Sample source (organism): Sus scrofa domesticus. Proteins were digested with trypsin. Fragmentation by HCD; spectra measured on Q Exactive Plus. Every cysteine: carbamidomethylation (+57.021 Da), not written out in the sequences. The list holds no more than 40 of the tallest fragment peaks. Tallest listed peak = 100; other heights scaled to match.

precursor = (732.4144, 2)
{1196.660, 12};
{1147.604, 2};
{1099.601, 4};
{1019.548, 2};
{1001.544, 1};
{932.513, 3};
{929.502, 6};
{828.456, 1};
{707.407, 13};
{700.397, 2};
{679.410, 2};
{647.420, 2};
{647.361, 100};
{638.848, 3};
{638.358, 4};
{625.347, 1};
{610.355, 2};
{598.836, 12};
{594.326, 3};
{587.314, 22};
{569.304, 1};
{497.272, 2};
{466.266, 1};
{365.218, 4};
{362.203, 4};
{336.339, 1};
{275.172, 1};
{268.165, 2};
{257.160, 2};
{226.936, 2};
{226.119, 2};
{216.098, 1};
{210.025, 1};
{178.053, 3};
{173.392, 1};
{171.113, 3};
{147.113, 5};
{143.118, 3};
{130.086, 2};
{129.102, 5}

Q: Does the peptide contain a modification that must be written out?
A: No, none to report.

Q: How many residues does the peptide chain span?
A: The peptide is 14 residues long.

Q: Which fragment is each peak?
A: 129.102 = y1-H2O | 130.086 = y1-NH3 | 143.118 = a2 | 147.113 = y1 | 171.113 = b2 | 216.098 = int(QS) | 226.119 = int(PQ) | 257.160 = y2-H2O | 268.165 = b3 | 275.172 = y2 | 362.203 = y3 | 365.218 = b4 | 466.266 = int(PPGLT) | 497.272 = int(PGLTQ) | 569.304 = y5-H2O | 587.314 = y5 | 594.326 = int(PPGLTQ) | 598.836 = y11^2+ | 610.355 = int(PGLTQI) | 638.358 = y12-H2O^2+ | 638.848 = y12-NH3^2+ | 647.361 = y12^2+ | 700.397 = y6 | 828.456 = y7 | 929.502 = y8 | 1099.601 = y10 | 1196.660 = y11

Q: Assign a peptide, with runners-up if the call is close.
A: VAPPGLTQIPQSQK (99%)